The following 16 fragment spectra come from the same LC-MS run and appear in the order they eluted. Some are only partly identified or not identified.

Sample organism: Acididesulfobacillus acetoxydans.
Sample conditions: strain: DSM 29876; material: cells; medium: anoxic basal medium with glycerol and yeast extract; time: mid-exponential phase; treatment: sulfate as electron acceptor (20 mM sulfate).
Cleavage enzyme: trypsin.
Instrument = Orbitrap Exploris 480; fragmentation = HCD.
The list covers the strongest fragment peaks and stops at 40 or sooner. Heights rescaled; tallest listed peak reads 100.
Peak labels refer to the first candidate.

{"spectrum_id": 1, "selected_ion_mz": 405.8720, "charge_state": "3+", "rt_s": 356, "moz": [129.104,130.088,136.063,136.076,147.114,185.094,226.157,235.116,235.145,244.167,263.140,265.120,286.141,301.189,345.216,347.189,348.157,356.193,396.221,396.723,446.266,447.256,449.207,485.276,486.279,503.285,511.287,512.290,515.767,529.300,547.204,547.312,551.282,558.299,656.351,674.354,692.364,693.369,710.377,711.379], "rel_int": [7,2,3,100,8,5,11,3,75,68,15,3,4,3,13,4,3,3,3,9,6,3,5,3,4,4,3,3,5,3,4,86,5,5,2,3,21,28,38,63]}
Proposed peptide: not identified

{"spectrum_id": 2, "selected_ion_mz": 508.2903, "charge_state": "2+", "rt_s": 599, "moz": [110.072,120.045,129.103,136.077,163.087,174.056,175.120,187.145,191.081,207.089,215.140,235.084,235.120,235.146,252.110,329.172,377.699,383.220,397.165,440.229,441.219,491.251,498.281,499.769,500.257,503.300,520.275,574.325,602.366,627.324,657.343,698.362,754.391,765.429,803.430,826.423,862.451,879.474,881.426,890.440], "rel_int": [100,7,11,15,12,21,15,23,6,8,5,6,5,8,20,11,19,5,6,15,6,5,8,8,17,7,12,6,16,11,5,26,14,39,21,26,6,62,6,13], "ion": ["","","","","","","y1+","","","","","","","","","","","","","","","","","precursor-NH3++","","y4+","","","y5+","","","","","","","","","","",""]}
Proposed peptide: NNGKVQTVR (tentative)

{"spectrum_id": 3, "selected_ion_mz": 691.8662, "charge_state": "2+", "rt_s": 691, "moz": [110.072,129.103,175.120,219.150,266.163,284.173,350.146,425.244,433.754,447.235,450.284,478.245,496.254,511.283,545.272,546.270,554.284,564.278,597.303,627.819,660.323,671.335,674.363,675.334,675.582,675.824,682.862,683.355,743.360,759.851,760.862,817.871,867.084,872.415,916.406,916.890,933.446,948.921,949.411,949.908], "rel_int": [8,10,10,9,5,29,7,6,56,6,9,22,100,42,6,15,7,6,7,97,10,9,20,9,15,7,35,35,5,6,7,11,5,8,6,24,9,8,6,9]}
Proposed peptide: no reliable match

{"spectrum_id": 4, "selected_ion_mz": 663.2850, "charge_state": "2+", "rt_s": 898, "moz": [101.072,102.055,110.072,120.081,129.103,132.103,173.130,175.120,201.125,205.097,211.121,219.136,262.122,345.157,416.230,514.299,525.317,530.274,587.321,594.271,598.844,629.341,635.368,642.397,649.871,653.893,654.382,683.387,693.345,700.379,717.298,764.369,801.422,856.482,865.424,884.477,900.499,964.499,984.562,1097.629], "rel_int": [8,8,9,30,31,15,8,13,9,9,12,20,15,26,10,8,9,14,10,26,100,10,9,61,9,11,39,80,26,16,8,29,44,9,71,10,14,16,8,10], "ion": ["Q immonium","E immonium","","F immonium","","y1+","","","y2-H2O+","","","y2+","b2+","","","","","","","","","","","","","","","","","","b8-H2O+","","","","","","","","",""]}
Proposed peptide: FNSGSGGQENESI (leaning)

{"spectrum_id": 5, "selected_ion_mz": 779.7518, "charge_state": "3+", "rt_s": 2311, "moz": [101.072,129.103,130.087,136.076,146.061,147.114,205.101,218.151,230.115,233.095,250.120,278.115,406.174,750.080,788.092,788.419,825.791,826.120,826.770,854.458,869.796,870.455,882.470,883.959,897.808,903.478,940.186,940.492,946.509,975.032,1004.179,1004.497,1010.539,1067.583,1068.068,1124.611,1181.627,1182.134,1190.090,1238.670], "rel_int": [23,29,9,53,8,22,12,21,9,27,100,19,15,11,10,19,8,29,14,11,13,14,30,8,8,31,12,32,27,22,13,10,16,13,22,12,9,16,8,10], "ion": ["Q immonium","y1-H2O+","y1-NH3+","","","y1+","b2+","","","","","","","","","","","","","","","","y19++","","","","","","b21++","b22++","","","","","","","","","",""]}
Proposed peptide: FGAIAGGIASALAGGAMSKLFGGGQK (doubtful)

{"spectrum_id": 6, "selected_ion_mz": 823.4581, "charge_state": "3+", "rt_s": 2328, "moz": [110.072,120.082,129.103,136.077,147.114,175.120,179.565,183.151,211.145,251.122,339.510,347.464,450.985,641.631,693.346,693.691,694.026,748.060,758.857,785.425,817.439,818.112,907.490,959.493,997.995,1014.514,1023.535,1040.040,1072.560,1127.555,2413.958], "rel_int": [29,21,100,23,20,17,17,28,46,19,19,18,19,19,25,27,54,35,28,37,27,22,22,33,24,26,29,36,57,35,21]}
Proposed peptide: no peptide assigned

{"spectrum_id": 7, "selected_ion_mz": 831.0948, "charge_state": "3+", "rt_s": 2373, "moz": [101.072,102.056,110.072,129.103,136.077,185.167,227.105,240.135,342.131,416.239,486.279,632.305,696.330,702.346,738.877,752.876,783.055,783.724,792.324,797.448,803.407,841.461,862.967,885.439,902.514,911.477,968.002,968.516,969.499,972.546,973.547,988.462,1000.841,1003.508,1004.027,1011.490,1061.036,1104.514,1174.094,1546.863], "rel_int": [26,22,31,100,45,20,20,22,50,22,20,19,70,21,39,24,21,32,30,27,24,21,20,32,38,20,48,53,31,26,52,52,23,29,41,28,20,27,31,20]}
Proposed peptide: not identified

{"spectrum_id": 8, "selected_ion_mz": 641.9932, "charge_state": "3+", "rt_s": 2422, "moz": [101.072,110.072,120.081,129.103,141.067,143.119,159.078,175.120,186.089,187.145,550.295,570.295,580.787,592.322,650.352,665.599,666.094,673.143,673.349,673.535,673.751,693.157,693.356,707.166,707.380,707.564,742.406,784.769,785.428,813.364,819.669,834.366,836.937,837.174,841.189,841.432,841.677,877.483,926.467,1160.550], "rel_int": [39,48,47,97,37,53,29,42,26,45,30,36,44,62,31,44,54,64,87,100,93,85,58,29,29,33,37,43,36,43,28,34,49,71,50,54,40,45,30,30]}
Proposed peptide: unknown

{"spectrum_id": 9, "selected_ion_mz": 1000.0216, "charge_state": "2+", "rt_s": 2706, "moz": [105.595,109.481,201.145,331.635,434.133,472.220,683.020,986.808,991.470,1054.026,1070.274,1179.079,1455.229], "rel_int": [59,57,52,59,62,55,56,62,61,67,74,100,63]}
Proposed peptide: unknown

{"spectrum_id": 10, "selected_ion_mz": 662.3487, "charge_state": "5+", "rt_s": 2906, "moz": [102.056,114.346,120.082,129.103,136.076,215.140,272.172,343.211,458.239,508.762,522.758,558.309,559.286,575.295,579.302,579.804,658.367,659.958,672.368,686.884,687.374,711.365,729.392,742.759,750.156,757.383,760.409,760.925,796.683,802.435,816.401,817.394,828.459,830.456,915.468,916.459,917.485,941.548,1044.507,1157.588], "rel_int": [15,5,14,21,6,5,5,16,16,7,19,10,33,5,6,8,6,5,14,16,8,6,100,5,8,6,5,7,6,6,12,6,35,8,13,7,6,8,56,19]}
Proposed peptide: unidentified

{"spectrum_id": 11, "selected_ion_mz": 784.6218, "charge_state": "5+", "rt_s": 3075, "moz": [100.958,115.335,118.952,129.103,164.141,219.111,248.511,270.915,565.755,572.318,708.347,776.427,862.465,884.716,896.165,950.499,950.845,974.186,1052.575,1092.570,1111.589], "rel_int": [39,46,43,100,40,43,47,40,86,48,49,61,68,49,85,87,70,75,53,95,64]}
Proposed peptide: unknown

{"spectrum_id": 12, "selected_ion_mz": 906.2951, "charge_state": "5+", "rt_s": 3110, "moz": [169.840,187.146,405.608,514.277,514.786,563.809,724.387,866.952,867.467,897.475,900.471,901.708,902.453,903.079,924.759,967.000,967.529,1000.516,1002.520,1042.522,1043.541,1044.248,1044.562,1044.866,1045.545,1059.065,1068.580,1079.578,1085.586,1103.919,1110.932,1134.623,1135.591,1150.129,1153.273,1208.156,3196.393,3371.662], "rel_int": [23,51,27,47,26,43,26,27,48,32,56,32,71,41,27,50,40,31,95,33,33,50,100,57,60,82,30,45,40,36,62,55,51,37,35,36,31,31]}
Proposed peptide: no peptide assigned

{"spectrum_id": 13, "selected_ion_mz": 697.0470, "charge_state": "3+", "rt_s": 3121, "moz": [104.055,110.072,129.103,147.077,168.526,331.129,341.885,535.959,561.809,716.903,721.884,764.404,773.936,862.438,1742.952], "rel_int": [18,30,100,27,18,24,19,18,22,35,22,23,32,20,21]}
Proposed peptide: not identified

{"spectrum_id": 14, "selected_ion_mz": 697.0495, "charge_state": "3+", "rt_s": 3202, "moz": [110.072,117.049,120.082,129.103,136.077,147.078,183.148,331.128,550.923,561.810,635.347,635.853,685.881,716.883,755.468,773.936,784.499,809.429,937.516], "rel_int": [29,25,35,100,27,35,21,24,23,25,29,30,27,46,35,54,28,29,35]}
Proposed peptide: unknown

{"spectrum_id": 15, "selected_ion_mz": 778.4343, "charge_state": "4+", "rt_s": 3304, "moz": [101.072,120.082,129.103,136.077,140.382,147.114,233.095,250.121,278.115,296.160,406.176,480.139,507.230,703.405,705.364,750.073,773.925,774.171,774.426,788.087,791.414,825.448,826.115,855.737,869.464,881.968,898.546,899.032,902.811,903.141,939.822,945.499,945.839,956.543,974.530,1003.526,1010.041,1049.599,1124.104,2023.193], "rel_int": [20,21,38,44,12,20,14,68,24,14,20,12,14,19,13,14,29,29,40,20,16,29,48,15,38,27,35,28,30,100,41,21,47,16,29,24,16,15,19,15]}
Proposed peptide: no peptide assigned

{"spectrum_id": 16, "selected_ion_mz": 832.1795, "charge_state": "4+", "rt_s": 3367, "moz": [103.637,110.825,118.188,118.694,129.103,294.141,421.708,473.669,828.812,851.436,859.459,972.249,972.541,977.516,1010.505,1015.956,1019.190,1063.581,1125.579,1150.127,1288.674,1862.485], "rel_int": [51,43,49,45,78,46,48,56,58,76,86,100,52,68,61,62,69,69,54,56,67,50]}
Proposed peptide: no peptide assigned